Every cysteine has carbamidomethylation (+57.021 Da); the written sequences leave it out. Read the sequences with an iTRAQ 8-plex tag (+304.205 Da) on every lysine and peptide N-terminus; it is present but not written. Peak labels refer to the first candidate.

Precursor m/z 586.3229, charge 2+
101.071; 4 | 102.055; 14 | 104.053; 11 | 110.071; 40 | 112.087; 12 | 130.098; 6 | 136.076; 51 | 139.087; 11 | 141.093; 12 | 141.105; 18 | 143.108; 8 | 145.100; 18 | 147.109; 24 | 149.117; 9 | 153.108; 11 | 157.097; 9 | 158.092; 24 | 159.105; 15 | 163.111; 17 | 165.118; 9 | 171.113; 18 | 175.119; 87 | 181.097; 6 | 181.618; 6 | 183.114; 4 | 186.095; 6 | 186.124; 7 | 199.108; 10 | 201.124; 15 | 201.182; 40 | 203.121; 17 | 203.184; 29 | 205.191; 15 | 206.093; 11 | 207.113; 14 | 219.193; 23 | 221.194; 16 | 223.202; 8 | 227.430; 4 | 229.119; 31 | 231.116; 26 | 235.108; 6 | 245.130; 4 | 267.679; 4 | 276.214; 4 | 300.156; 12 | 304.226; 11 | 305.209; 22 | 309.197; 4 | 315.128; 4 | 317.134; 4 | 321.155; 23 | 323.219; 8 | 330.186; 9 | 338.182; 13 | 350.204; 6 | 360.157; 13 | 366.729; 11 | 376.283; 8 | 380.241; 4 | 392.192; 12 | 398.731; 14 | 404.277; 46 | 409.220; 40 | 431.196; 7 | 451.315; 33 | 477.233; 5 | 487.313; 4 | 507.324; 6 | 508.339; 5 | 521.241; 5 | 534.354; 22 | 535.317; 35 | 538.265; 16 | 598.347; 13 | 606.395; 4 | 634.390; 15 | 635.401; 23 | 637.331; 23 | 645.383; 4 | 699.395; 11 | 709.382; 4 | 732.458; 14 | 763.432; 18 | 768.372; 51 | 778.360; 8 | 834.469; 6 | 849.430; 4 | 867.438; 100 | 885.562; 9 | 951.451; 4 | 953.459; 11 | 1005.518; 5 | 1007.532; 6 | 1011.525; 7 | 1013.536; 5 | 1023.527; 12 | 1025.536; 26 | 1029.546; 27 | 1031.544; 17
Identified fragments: {"y1 +R": 175.119, "y2 +Y": 338.182, "y3 +A": 409.220, "y4 +E": 538.265, "y5 +V": 637.331, "y6 +M": 768.372, "b1 +V": 404.277, "b2 +M": 535.317, "b3 +V": 634.390, "b4 +E": 763.432, "b5 +A": 834.469, "y1-17": 158.092, "y2-17": 321.155, "y3-17": 392.192, "y4-17": 521.241, "a1": 376.283, "a2": 507.324, "a3": 606.395, "int VEA": 300.156, "int MVE": 360.157, "int MVEA": 431.196, "imm E": 102.055, "imm M": 104.053, "imm R-17": 112.087, "imm Y": 136.076}
Ranked matches:
1. VMVEAYR (prob. 0.99)
Share of listed intensity explained: 35% | Cleavages seen: 6 of 6 | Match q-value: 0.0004 | Measured neutral mass: 1170.631 Da | Stretches of unproven order: none

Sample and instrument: Sample source (organism): Capra hircus. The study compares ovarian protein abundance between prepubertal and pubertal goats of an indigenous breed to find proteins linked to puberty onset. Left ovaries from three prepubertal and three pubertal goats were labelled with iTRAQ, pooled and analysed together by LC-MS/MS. The sample: strain: Anhui white goat; material: ovary; itraq mix: prepubertal and pubertal ovaries. The protease here was trypsin. These spectra were measured on Q Exactive HF.